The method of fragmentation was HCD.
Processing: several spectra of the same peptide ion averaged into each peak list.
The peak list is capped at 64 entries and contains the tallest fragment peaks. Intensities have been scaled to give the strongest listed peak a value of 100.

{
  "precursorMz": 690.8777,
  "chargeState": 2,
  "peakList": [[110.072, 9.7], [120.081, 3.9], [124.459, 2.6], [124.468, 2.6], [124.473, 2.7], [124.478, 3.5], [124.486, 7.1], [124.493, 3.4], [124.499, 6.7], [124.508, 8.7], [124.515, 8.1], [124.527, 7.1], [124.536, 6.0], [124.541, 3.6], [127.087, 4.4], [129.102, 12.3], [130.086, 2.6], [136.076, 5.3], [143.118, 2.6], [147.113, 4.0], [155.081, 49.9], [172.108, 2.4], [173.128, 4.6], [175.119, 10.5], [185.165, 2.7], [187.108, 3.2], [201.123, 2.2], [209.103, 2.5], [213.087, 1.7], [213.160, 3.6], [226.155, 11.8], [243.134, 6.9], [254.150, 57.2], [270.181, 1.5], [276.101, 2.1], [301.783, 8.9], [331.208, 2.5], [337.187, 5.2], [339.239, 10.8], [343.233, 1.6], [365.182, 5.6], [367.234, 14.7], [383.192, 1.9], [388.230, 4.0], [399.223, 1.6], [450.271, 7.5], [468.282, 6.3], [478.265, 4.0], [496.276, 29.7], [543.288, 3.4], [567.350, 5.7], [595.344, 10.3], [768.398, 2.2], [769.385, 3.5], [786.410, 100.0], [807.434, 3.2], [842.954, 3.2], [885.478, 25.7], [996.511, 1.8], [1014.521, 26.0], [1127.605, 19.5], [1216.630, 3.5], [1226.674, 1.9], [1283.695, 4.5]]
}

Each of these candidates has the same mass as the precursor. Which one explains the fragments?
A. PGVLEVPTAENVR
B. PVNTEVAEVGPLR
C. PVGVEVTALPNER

A; PGVLEVPTAENVR.

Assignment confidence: secure, 99%
Peak annotations:
786.410	y7+
254.150	b3+
155.081	b2+
496.276	b5+
1014.521	y9+
885.478	y8+
1127.605	y10+
367.234	b4+
226.155	a3+
339.239	a4+
175.119	y1+
595.344	b6+
243.134	internal LE
468.282	a5+
567.350	a6+
1283.695	y12+
127.087	a2+
478.265	b5-H2O+
388.230	y3+
213.160	internal VL
769.385	y7-NH3+
185.165	internal VL-CO
768.398	y7-H2O+
1226.674	y11+
996.511	y9-H2O+
399.223	internal GVLE
270.181	internal GVL